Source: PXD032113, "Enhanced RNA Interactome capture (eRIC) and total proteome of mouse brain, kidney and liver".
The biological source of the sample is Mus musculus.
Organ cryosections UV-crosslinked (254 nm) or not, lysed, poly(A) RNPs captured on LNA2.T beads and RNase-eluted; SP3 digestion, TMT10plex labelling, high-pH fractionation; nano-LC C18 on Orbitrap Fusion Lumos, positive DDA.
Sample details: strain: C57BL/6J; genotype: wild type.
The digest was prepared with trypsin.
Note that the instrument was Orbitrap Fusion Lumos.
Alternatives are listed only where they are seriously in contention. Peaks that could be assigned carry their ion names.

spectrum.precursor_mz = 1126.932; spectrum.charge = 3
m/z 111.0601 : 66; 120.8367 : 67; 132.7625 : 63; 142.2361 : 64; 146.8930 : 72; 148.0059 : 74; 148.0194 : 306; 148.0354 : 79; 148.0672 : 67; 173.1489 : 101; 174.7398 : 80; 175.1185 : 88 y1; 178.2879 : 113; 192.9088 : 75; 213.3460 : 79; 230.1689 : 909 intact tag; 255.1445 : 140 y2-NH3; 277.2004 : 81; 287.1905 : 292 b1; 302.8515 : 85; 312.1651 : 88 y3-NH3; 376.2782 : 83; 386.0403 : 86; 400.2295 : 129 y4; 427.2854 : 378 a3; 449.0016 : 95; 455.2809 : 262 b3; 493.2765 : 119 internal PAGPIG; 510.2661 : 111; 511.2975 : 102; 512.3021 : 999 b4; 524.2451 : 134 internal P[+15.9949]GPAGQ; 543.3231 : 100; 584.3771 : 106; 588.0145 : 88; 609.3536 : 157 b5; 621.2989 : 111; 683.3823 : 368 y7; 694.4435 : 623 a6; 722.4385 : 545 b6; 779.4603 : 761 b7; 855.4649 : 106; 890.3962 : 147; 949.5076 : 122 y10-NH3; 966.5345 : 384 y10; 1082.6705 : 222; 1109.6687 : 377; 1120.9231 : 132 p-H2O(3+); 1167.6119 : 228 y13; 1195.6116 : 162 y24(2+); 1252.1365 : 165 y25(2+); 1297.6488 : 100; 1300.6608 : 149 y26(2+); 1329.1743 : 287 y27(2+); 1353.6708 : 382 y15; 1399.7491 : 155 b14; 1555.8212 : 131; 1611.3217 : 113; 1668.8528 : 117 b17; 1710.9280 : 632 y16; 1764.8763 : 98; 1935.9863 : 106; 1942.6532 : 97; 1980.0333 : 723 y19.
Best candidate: [+229.1629]-GPAGPIGPP[+15.9949]GPAGQPGDK[+229.1629]GEGGSP[+15.9949]GLP[+15.9949]GIAGPR, probability 70%
Observed mass: 3377.774 Da